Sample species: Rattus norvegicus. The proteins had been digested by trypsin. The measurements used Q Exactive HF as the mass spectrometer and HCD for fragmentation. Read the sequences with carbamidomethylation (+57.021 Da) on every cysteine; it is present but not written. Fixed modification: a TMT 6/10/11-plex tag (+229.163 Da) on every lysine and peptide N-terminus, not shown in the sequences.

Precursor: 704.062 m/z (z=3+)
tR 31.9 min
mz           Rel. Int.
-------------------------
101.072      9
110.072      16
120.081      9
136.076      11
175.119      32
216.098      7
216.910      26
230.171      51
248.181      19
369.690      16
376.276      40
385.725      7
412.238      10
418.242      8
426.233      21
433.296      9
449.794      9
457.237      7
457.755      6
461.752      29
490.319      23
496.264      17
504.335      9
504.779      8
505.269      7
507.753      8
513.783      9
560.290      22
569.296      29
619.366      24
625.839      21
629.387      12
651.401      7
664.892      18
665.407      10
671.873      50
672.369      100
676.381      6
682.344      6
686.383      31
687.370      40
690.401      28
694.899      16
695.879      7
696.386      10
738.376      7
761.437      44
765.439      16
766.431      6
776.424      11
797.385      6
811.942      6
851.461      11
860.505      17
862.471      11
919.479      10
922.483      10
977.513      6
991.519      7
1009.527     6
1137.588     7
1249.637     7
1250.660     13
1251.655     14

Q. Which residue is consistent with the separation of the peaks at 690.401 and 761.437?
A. Delta = 71.036; match: alanine (A) (residue mass 71.037).

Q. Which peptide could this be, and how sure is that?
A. HNQELASQLVAAENK (prob. 99%)

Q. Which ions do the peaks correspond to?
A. {"whole tag": 230.171, "y(5)": 761.437, "y(1)": 376.276, "b(6) 2+": 461.752, "b(8) 2+": 569.296, "y(4)": 690.401, "y(3)": 619.366, "y(2)": 490.319, "b(8)-H2O 2+": 560.290, "b(5) 2+": 426.233, "b(9) 2+": 625.839, "y(6)": 860.505, "b(7)-H2O 2+": 496.264, "immonium H": 110.072, "b(4) 2+": 369.690, "b(9) isotope": 1251.655, "b(9)": 1250.660, "b(5)": 851.461, "immonium Q": 101.072, "b(7) 2+": 505.269, "b(7)-H2O": 991.519, "b(4)": 738.376, "b(8)": 1137.588, "b(7)": 1009.527}

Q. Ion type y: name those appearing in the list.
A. y1, y2, y3, y4, y5 and y6.

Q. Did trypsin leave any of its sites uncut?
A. Missed cleavages: none.